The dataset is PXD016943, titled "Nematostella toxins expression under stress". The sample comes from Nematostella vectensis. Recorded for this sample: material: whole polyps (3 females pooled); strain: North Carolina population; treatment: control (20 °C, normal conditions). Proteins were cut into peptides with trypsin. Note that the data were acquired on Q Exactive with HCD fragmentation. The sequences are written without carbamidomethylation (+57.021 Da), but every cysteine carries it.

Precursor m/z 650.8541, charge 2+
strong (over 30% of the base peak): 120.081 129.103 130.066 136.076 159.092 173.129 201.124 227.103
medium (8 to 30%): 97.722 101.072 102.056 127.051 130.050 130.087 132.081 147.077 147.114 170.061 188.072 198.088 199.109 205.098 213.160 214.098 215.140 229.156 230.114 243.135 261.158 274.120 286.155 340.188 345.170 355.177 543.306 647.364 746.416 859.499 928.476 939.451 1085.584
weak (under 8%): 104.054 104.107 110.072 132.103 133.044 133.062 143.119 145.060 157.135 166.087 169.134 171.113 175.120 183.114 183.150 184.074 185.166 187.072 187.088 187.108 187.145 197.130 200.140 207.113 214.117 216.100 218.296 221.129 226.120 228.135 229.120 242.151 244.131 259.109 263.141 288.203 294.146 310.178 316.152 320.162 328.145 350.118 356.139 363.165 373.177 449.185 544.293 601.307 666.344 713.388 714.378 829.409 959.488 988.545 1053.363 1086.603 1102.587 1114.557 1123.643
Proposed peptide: [+43.0058]-TAPEIVSWLNK - good
Modified residues: carbamylation on the N-terminus; Molecular formula: C59H93N15O18; Matched intensity: 23%; Backbone bonds with an ion: 8 of 10; From protein: Protein disulfide-isomerase (NEMVEDRAFT_v1g118540, A7SHH5); Residues: 118-128
Peak annotations: 159.092 (imm W) | 129.103 (y1-18) | 543.306 (y9(2+)) | 102.056 (imm E) | 647.364 (y5) | 746.416 (y6) | 147.114 (y1) | 261.158 (y2) | 859.499 (y7) | 1085.584 (y9) | 198.088 (b2-18) | 130.087 (y1-17) | 988.545 (y8) | 145.060 (b1) | 244.131 (y2-17) | 216.100 (b2)